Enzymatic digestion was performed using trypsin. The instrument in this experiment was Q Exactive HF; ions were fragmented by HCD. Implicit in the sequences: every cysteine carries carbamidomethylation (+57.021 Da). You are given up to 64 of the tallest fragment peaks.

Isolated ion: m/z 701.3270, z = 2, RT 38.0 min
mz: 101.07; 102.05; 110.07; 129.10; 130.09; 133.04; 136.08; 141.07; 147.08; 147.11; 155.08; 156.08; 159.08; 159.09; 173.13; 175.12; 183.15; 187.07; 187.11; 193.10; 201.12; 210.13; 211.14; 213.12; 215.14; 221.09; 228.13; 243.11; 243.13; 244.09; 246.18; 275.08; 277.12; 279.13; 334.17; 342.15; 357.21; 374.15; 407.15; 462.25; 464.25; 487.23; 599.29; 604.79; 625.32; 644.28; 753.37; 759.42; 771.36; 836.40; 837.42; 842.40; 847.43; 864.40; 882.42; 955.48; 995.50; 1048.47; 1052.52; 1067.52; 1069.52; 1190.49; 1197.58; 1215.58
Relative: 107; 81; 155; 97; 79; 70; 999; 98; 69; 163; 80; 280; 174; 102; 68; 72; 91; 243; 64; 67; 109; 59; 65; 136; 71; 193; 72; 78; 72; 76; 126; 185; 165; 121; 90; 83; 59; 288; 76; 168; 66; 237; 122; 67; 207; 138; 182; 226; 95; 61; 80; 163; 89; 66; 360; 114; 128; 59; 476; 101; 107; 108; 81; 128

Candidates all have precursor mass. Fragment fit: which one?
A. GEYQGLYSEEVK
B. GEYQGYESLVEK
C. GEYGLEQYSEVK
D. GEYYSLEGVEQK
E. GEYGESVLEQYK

Answer C: GEYGLEQYSEVK.

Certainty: secure, 99%
Interpreted peaks:
y1: 147.11
y2: 246.18
y4: 462.25
y5: 625.32
y6: 753.37
y7: 882.42
y8: 995.50
y9: 1052.52
y10: 1215.58
b2: 187.07
b4: 407.15
y1-H2O: 129.10
y1-NH3: 130.09
y3-H2O: 357.21
y7-H2O: 864.40
y10-H2O: 1197.58
y10-H2O^2: 599.29
a2: 159.08
int. YG-CO: 193.10
int. LE-CO: 215.14
int. YG: 221.09
int. LE: 243.13
int. YGL: 334.17
imm(Q): 101.07
imm(E): 102.05
imm(Y): 136.08